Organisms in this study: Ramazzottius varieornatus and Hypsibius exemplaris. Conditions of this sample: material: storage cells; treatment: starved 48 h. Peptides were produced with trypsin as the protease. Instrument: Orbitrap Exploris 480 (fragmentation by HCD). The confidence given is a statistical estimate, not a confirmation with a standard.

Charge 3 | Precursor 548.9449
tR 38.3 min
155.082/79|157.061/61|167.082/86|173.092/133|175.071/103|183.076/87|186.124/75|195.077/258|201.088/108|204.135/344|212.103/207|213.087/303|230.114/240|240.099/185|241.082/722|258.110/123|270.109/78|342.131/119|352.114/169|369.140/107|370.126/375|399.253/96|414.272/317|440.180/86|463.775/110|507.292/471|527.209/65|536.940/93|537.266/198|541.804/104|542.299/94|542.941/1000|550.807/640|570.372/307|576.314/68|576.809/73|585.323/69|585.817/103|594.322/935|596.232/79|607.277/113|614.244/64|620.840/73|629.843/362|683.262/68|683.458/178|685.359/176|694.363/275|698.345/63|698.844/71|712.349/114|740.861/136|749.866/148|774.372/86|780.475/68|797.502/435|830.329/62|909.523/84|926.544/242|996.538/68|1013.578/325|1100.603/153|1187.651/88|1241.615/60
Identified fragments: 204.135 (y2), 414.272 (y4), 570.372 (y5), 683.458 (y6), 797.502 (y7), 399.253 (y7²⁺), 926.544 (y8), 463.775 (y8²⁺), 1013.578 (y9), 507.292 (y9²⁺), 1100.603 (y10), 550.807 (y10²⁺), 1187.651 (y11), 594.322 (y11²⁺), 629.843 (y12²⁺), 694.363 (y13²⁺), 258.110 (b2), 749.866 (b14²⁺), 186.124 (y2-H2O), 780.475 (y7-NH3), 909.523 (y8-NH3), 541.804 (y10-H2O²⁺), 542.299 (y10-NH3²⁺), 585.323 (y11-H2O²⁺), 620.840 (y12-H2O²⁺), 685.359 (y13-H2O²⁺), 240.099 (b2-H2O), 241.082 (b2-NH3), 369.140 (b3-H2O), 370.126 (b3-NH3), 440.180 (b4-H2O), 527.209 (b5-H2O), 614.244 (b6-H2O), 607.277 (b11-H2O²⁺), 712.349 (b13-H2O²⁺), 740.861 (b14-H2O²⁺), 230.114 (a2), 542.941 (precursor-H2O³⁺), 157.061 (int. SS-H2O), 173.092 (int. EA-CO), 175.071 (int. SS), 183.076 (int. EA-H2O), 201.088 (int. EA)
Candidate peptides:
1. QEEASSSENLRPLGK	99%
PTMs: none
Molecular formula: C67H113N21O27
Calculated mass: 1643.8115 Da
Error: +0.8 ppm
Explained intensity: 81%
Cleavages seen: 12 of 14
Protein match: Apolipoprotein B-100 (BV898_00099, A0A1W0XEP6)
Location: 34-48
Stretches of unproven order: Q1-E2, P12-L13